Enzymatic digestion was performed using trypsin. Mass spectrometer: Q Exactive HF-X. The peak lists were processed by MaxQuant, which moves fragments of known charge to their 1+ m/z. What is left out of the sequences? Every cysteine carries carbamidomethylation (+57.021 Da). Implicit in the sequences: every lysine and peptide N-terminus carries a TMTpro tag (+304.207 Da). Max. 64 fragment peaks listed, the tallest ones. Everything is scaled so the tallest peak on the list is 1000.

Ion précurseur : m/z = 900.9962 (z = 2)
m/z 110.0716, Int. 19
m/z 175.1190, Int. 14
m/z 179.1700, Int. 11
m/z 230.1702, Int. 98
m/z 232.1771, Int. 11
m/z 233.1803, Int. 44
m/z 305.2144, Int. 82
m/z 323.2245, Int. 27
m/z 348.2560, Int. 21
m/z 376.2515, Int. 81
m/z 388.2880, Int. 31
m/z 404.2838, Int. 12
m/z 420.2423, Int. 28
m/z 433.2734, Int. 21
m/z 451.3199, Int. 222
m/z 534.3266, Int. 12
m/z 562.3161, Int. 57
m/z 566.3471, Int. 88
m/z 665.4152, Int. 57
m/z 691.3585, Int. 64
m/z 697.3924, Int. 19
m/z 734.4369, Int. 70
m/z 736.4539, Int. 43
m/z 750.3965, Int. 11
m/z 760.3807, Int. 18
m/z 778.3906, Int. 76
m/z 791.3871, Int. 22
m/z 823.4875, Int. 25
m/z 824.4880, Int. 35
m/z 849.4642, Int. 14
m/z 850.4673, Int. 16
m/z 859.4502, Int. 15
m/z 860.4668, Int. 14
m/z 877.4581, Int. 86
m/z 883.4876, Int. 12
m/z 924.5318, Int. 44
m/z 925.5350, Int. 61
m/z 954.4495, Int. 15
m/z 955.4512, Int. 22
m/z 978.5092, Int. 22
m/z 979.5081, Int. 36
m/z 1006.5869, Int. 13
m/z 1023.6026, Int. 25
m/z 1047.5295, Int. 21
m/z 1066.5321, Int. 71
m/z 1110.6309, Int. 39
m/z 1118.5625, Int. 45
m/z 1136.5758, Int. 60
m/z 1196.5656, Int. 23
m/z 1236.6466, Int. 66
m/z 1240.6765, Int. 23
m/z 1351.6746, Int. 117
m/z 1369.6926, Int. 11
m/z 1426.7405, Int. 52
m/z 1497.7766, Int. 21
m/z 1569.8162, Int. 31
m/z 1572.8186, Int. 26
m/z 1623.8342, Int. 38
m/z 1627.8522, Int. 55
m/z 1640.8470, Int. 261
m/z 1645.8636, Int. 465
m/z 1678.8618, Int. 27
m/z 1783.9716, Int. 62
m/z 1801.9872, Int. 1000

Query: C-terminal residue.
K, that is, lysine.

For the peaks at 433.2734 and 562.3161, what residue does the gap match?
The two peaks differ by 129.0427; this matches glutamate (E), residue mass 129.0426.

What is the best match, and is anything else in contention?
1) AGEESVTSAVDK [99%]

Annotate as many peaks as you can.
305.2144 tag ion | 348.2560 a1 | 376.2515 b1 | 433.2734 b2 | 451.3199 y1 | 534.3266 a3 | 562.3161 b3 | 566.3471 y2 | 665.4152 y3 | 691.3585 b4 | 736.4539 y4 | 750.3965 a5 | 760.3807 b5-H2O | 778.3906 b5 | 823.4875 y5 | 849.4642 a6 | 859.4502 b6-H2O | 877.4581 b6 | 924.5318 y6 | 978.5092 b7 | 1023.6026 y7 | 1047.5295 b8-H2O | 1110.6309 y8 | 1118.5625 b9-H2O | 1136.5758 b9

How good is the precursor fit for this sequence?
Compared with the calculated m/z (900.9954), the error amounts to +0.9 ppm.

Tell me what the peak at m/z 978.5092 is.
m/z 978.5092 represents b7, namely the first 7 residues (AGEESVT), charge 1+.

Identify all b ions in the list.
b1, b2, b3, b4, b5, b6, b7 and b9.

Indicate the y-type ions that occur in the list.
y1, y2, y3, y4, y5, y6, y7 and y8.